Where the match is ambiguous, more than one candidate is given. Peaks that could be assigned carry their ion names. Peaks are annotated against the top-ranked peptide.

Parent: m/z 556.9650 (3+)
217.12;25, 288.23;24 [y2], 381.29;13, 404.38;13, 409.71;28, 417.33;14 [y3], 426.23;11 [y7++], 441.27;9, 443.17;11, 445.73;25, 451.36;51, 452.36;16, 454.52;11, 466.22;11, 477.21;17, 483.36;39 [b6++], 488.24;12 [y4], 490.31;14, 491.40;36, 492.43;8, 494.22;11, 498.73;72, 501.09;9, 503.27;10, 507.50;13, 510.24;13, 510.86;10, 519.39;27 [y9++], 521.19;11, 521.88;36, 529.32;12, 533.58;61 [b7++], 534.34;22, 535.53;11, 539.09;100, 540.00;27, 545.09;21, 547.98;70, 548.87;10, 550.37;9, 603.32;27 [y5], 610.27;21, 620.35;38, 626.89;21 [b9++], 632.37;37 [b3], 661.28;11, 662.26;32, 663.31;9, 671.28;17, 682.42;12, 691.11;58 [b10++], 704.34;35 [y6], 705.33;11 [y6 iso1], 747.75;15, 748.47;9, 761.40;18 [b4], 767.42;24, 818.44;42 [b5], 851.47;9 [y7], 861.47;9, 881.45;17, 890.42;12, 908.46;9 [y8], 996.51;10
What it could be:
1. [TMTpro]-DLVEGFTDAEIR, 0.99
Modified residues: a TMTpro tag on the N-terminus | Monoisotopic mass: 1667.8691 Da | Intensity explained: 31% | Taxon: Homo sapiens | Observed mass: 1667.873 Da

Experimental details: The sample was sourced from Homo sapiens. Sample conditions: material: retina (macular punch inferior to fovea); mixed in multiplex: post-mortem interval 12 h and 18 h, 7 donors; fraction: high pH fraction 20% acetonitrile. Peptides were generated by digestion with trypsin. The instrument was Orbitrap Eclipse, and the fragmentation method was CID. Fragments were measured at unit resolution, so match them within 0.5 m/z.